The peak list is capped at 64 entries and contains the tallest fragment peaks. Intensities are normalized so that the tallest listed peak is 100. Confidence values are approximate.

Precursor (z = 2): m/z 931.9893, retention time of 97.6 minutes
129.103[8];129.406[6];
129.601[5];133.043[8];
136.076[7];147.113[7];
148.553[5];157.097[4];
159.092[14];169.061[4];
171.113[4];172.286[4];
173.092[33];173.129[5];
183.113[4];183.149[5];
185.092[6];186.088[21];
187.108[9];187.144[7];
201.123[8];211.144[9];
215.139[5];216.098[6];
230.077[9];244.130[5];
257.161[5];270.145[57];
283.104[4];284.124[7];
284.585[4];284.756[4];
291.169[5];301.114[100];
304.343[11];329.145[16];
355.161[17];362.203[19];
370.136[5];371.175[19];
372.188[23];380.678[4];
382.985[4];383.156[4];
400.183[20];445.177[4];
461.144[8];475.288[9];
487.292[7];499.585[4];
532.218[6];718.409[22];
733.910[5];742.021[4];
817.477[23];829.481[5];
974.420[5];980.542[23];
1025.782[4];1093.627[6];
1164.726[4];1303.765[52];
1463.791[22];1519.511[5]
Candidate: ANDVC[Carbamidomethyl]PLLYVSGVLSQK 0.99
Modifications: carbamidomethylation on C5
Elemental formula: C82H135N21O26S
Precursor mass error: +1.8 ppm
Matched intensity: 65%
Cleavages seen: 11 of 16
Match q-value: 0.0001
Neutral mass: 1861.964 Da
Order taken from the database: A1-N2, P6-L7, S11-V13, S15-Q16
Peak labels: 301.114 = b3 | 1303.765 = y12 | 980.542 = y9 | 372.188 = a4 | 817.477 = y8 | 1463.791 = y13 | 718.409 = y7 | 186.088 = b2 | 400.183 = b4 | 371.175 = internal-C[Carbamidomethyl]PL | 362.203 = y3 | 329.145 = internal-NDV | 187.108 = internal-VS | 475.288 = y4 | 230.077 = internal-ND | 211.144 = internal-PL | 129.103 = y1-H2O | 133.043 = imm C(cam) | 201.123 = internal-LS | 136.076 = imm Y | 487.292 = internal-PLLY | 147.113 = y1 | 1093.627 = y10 | 216.098 = internal-SQ | 244.130 = internal-VSG | 173.129 = internal-LS-CO | 183.149 = internal-PL-CO | 257.161 = y2-H2O | 383.156 = b4-NH3 | 169.061 = b2-NH3 | 283.104 = b3-H2O | 157.097 = internal-GV | 183.113 = internal-LS-H2O

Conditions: Enzymatic digestion was performed using trypsin. What were the spectra measured on? Q Exactive.